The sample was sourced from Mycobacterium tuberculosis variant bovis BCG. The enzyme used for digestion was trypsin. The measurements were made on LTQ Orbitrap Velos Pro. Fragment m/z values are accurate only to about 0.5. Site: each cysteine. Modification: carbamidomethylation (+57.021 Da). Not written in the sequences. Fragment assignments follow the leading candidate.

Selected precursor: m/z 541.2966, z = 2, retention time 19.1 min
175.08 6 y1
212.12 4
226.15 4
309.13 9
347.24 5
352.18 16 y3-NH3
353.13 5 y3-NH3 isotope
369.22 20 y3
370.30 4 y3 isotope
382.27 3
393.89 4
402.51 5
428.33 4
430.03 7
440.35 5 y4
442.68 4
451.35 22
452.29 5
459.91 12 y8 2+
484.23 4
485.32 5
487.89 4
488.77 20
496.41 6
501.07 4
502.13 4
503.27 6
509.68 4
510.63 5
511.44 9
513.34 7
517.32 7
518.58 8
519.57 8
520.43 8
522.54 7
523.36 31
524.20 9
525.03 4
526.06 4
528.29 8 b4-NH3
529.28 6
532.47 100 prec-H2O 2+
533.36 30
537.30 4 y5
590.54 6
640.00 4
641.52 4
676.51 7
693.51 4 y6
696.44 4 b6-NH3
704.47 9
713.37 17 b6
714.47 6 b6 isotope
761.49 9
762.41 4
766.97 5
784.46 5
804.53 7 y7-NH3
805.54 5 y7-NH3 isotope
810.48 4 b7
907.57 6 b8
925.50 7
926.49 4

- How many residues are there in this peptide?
  It contains 9 residues.

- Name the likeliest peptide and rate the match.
  YPQRPAPPR
Confidence: confident

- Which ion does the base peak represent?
  m/z 532.47 is labelled prec-H2O 2+, which refers to the whole peptide after loss of water.

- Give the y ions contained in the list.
  y1, y3, y4, y5, y6 and y8.

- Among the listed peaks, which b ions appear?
  b6, b7 and b8.